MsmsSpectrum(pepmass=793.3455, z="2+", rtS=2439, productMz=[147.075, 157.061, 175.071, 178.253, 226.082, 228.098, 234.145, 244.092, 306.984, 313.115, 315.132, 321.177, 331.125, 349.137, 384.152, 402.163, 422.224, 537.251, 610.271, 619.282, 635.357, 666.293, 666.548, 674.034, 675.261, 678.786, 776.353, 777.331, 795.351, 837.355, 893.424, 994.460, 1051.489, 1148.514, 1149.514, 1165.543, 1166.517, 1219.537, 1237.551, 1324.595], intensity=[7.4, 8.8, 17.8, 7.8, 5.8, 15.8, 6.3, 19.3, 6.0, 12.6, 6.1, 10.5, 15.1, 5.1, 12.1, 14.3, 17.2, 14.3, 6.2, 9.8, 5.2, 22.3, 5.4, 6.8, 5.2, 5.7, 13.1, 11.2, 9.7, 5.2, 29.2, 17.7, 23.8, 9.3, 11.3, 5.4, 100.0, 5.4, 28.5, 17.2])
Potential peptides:
1. SSSSAN[+0.9840]GTVQEDTSSK | 99%
PTMs: deamidation on N6
Elemental formula: C60H100N18O32
Calculated monoisotopic mass: 1584.6751 Da
Precursor mass error: +0.8 ppm
Explained intensity: 80%
Backbone bonds with an ion: 12 of 15
Ions assigned: 147.075 a2, 157.061 b2-18, 175.071 b2, 234.145 y2, 244.092 b3-18, 321.177 y3, 331.125 b4-18, 349.137 b4, 402.163 b5-18, 422.224 y4, 537.251 y5, 610.271 y12-18(2+), 619.282 y12(2+), 666.293 y6, 675.261 b8-18, 776.353 y7-18, 777.331 y7-17, 893.424 y8, 994.460 y9, 1051.489 y10, 1148.514 y11-18, 1149.514 y11-18 isotope, 1166.517 y11, 1219.537 y12-18, 1237.551 y12, 1324.595 y13

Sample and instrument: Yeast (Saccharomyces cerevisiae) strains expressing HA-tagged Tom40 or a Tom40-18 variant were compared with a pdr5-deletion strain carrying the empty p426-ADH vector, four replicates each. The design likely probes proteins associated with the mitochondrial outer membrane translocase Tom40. Recorded for this sample: organism: Saccharomyces cerevisiae. Proteolysis: trypsin. Spectra were acquired by HCD fragmentation.